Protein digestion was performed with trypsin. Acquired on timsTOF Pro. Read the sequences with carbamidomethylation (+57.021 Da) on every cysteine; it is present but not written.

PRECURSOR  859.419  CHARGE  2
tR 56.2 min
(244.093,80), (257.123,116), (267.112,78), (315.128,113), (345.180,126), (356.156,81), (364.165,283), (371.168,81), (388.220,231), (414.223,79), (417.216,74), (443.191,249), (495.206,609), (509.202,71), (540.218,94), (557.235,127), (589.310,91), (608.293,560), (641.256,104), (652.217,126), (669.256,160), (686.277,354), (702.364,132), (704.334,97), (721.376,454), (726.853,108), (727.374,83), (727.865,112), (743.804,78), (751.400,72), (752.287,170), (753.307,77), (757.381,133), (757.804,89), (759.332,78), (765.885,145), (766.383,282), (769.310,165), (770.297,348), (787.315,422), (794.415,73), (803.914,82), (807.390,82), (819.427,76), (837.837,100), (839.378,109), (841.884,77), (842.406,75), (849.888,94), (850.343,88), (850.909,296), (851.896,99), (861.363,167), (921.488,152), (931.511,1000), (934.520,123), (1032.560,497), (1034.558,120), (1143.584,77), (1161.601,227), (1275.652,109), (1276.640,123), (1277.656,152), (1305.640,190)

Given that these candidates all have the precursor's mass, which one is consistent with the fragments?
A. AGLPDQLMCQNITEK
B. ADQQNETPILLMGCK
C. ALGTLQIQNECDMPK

The peptide is ADQQNETPILLMGCK (B). How many b and y ions match? 0 for A, 15 for B and 0 for C.

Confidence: almost certain
Fragment annotation: 244.093 internal-DQ; 257.123 internal-QQ; 315.128 b3; 364.165 y3; 371.168 internal-QQN; 443.191 b4; 495.206 y4; 557.235 b5; 608.293 y5; 669.256 b6-NH3; 686.277 b6; 702.364 y12 2+; 704.334 y6-NH3; 721.376 y6; 757.381 y13-H2O 2+; 759.332 a7; 766.383 y13 2+; 769.310 b7-H2O; 770.297 b7-NH3; 787.315 b7; 850.909 p-NH3 2+; 931.511 y8; 1032.560 y9; 1143.584 y10-H2O; 1161.601 y10; 1275.652 y11